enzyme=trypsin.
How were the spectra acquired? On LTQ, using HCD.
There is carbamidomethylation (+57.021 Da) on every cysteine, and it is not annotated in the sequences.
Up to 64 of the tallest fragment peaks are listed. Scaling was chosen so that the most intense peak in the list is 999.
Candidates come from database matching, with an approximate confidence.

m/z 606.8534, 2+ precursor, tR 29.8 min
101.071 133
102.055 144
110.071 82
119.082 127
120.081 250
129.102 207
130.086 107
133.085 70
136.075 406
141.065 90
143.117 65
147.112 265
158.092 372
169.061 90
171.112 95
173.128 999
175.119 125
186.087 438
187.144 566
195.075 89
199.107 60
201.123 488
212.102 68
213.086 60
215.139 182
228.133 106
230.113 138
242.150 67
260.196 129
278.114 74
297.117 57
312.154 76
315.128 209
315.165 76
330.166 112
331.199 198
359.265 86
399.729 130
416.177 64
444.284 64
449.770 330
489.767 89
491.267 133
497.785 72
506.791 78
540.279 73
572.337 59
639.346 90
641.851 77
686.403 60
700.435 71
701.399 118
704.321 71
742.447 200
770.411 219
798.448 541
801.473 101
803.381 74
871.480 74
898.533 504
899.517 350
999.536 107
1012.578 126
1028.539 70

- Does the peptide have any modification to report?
  No, there is none to report.

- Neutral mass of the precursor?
  1211.692 Da, calculated as (m/z − 1.00728) × 2.

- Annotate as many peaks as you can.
  y1 = 147.112; y2 = 260.196; y3 = 359.265; y6 = 700.435; y7 = 801.473; y8 = 898.533; y8^2 = 449.770; y9 = 1012.578; y9^2 = 506.791; b2 = 201.123; b3 = 315.165; y1-H2O = 129.102; y1-NH3 = 130.086; y9-H2O^2 = 497.785; a2 = 173.128; int. PTNNL = 540.279; int. PTNNLV = 639.346

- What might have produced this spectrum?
  SLNPTNNLVLK (confident, 99%)

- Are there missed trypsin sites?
  Zero missed sites.

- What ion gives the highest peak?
  Ion a2 is the peak at m/z 173.128: the first 2 residues (SL), charge 1+, minus CO.

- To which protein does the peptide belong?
  Dolichyl-diphosphooligosaccharide--protein glycosyltransferase 48 kDa subunit (OST48, Q944K2), residues 190 to 200; it is shared, with other genes numbering 1.

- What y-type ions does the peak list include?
  y1, y2, y3, y6, y7, y8 and y9.